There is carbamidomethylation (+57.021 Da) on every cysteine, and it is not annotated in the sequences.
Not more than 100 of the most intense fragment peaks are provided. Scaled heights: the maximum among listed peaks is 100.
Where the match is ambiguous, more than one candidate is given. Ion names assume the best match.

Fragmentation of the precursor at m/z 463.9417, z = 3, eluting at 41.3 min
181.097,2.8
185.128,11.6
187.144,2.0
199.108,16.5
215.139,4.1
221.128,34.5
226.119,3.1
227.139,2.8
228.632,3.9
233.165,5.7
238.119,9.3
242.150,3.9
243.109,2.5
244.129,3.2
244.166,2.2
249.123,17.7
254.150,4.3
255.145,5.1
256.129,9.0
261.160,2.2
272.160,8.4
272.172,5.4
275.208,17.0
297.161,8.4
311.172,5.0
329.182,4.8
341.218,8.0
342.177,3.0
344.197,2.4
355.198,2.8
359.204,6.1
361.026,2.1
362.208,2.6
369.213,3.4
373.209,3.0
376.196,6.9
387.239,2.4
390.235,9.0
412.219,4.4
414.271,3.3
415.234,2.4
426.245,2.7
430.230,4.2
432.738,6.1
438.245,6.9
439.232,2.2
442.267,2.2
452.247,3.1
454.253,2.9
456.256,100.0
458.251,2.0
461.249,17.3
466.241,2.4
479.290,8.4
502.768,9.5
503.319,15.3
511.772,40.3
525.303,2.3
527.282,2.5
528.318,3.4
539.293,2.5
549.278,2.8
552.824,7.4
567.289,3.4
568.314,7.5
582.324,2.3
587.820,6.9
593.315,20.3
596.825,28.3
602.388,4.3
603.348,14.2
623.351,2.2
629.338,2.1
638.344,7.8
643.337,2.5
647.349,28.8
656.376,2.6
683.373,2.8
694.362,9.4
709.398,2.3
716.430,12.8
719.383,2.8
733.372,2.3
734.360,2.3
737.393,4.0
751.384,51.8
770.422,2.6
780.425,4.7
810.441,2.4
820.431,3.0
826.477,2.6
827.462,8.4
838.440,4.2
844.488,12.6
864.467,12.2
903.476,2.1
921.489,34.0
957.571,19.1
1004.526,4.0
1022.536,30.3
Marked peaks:
y2 +KK 275.208
y3 +D 390.235
y4 +I 503.319
y5 +V 602.388
y6 +N 716.430
y7 +Q 844.488
y8 +L 957.571
y8^2 479.290
y9^2 +F 552.824
y10^2 +T 603.348
b2 +AL 185.128
y3-17 373.209
y7-18 826.477
y7-17 827.462
b4-18 415.234
b5-18 528.318
b6-18 656.376
b7-18 770.422
Putative IDs:
- ALTFLQNVIDKK | 0.99
Modified residues: none | Elemental formula: C64H108N16O18 | Calculated monoisotopic mass: 1388.8028 Da | Mass error: +0.4 ppm | Explained intensity: 18% | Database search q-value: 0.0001 | From protein: Large ribosomal subunit protein uL22 (CTHT_0067970, G0SGY1) | Protein positions: 44-55 | Order taken from the database: A1-L2

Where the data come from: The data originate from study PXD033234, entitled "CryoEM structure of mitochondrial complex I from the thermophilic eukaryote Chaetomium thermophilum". The sample comes from Thermochaetoides thermophila. Sample details: material: purified mitochondrial complex I. The peptides result from digestion with trypsin. Which instrument and fragmentation? Orbitrap Fusion Lumos and HCD.